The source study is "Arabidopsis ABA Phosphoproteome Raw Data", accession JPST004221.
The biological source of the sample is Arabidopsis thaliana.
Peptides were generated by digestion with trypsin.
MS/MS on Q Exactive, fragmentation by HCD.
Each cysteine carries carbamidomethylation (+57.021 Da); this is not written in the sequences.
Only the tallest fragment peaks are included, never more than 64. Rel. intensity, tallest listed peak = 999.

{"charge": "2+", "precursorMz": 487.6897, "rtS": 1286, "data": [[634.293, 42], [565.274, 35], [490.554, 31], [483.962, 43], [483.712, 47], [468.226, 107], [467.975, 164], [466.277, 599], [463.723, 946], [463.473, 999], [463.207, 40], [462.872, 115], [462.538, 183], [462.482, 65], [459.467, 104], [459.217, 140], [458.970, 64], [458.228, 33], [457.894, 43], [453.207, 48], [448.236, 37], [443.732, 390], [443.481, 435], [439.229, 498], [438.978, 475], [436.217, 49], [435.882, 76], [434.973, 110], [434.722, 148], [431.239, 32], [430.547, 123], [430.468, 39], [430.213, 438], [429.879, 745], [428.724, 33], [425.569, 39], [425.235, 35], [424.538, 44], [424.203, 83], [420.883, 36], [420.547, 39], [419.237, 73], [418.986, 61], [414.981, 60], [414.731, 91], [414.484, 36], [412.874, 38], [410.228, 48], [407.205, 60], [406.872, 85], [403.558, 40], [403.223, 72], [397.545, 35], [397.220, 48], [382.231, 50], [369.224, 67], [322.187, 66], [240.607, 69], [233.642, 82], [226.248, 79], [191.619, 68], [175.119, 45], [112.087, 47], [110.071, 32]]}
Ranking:
- NQS(+79.97)AGDFR (confidence 0.90)
PTMs: phosphorylation on S3; Precursor error: -0.6 ppm; Cleavages seen: 3 of 7; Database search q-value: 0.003; Order not fixed by the main ion series: N1-S3, A4-D6
Annotation: 112.087 is immonium R-NH3 | 175.119 is y1 | 322.187 is y2 | 565.274 is y5 | 634.293 is y6-H3PO4